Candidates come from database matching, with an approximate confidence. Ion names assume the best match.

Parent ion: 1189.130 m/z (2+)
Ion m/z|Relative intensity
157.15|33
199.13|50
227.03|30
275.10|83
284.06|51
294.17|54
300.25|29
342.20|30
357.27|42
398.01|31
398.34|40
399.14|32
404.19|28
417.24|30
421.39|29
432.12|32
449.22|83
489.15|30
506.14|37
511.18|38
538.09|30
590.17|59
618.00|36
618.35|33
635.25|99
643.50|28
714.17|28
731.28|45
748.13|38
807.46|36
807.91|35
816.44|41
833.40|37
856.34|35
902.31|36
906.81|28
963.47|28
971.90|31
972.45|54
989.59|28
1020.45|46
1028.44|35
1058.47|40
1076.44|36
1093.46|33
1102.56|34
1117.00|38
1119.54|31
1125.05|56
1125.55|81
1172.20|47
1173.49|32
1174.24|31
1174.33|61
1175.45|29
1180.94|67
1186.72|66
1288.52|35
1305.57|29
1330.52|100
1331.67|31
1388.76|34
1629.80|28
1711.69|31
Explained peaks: 294.17 y2, 421.39 a3, 449.22 b3, 506.14 b4, 635.25 b5, 731.28 b6-NH3, 833.40 a7, 972.45 b8-NH3, 989.59 b8, 1058.47 b9-H2O, 1076.44 b9, 1173.49 b10-H2O, 1186.72 y10, 1388.76 y12, 1629.80 y14
Peptide call: RYEGEIIQSDRPGENILLFK (highly likely)
Modified residues: none | Calculated monoisotopic mass: 2376.2438 Da | Bond coverage: 8 of 19 | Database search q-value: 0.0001 | Neutral mass: 2376.245 Da | Order taken from the database: R1-E3, I7-Q8, R11-L18, F19-K20

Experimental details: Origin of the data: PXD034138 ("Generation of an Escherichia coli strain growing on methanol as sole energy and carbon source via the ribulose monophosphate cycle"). Origin (species): Escherichia coli. Conditions of this sample: material: cells. Digestion of the proteins employed trypsin. Which instrument? Orbitrap Fusion Lumos. Fragment masses are of low resolution, good to about 0.5 m/z.